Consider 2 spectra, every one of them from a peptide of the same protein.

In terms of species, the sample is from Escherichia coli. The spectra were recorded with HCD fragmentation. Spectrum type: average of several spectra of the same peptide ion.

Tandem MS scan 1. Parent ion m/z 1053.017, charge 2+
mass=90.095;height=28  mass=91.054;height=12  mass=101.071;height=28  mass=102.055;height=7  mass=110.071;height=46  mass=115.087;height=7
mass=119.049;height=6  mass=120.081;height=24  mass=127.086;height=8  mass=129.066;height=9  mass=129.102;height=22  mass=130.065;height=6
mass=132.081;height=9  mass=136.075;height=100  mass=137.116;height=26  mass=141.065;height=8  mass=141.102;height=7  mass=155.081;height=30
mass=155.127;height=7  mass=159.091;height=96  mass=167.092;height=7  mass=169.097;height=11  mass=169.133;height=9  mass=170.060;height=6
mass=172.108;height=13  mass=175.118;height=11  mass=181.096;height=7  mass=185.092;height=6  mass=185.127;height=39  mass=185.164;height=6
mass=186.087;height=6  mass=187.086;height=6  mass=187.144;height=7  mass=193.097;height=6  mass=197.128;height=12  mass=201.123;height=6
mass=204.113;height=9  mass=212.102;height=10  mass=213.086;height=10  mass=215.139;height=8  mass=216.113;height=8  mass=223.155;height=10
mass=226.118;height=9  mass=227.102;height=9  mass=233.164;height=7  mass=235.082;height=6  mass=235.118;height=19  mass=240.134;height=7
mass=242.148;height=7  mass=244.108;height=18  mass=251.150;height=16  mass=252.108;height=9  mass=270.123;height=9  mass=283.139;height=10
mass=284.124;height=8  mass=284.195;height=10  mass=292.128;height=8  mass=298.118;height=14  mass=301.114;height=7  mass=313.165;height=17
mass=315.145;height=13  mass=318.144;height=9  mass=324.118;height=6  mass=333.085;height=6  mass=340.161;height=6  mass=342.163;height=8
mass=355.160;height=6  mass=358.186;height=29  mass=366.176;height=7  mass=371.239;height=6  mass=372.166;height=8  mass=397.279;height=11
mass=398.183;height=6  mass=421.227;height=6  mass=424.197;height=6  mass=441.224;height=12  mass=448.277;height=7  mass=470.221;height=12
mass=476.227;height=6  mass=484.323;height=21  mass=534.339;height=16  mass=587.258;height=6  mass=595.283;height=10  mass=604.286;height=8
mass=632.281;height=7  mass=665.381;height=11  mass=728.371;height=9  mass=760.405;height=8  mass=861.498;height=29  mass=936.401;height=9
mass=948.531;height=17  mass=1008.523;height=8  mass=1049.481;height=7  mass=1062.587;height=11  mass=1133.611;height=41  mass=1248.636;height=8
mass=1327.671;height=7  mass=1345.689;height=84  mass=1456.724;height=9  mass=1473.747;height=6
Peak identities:
185.127,y(1)
284.195,y(2)
397.279,y(3)
534.339,y(4)
665.381,y(5)
861.498,y(7)
948.531,y(8)
1133.611,y(10)
1248.636,y(11)
1345.689,y(12)
1473.747,y(13)
129.066,b(2)
292.128,b(3)
632.281,b(6)
1327.671,y(12)-H2O
1456.724,y(13)-NH3
728.371,y(13)-H2O^2
101.071,a(2)
604.286,a(6)
127.086,internal PG-CO
155.081,internal PG
169.133,internal PV-CO
185.092,internal SP
186.087,internal AN
197.128,internal PV
213.086,internal PD
216.113,internal GW-CO
223.155,internal HL-CO
226.118,internal QP
244.108,internal GW
251.150,internal HL
284.124,internal PDA
301.114,internal DAN
315.145,internal WQ
318.144,internal YPG
372.166,internal GWQ
110.071,immonium H
136.075,immonium Y
159.091,immonium W
What it could be:
#1 GAYPGWQPDANSPVMHLVR(+10.01) (0.99)

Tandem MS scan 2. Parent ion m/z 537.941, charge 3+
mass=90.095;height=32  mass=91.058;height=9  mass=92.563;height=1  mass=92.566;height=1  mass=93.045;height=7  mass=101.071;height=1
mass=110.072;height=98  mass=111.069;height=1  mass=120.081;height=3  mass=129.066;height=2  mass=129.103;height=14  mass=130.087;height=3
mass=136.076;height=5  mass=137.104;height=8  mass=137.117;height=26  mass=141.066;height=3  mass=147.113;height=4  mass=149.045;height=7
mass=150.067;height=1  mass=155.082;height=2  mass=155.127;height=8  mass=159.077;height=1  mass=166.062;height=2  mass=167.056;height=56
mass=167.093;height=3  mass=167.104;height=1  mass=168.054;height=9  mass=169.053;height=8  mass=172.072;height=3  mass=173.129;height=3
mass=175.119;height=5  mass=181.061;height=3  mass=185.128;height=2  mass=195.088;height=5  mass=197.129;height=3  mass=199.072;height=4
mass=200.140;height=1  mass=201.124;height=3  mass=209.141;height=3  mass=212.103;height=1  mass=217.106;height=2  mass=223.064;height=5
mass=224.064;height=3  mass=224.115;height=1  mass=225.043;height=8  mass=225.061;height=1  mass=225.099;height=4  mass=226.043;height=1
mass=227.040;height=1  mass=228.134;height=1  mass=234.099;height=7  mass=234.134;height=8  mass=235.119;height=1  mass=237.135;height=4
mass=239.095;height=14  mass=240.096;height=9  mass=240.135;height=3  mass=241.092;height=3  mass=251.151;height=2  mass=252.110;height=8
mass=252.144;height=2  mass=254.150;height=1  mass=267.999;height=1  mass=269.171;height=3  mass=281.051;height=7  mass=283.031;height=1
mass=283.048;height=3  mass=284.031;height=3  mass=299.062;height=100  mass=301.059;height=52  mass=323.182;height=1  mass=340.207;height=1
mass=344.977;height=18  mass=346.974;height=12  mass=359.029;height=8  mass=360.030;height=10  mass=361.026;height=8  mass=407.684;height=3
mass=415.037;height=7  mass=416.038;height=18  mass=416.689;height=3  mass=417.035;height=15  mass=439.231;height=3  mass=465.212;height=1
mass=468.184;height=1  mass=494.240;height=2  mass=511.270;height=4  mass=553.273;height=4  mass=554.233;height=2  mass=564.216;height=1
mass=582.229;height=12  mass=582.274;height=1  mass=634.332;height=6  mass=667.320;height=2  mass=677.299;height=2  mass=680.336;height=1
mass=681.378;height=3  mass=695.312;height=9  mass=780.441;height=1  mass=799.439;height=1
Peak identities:
155.127,y(1)
269.171,y(2)
340.207,y(3)
511.270,y(5)
681.378,y(7)
780.441,y(8)
252.110,b(3)
582.229,b(7)
695.312,b(8)
416.689,b(9)^2
137.117,y(1)-H2O
252.144,y(2)-NH3
323.182,y(3)-NH3
494.240,y(5)-NH3
234.099,b(3)-H2O
564.216,b(7)-H2O
677.299,b(8)-H2O
407.684,b(9)-H2O^2
224.115,a(3)
554.233,a(7)
667.320,a(8)
228.134,internal GLG
110.072,immonium H
What it could be:
#1 GGHSGGEIHVGLGNANK(+8.01) (0.99)

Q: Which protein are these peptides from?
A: Cytosol non-specific dipeptidase (pepD, P15288).

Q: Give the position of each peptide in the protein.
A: GGHSGGEIHVGLGNANK (213-229), GAYPGWQPDANSPVMHLVR (394-412).

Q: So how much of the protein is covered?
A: Residues covered: 36; residues in the protein: 485; coverage: 7%.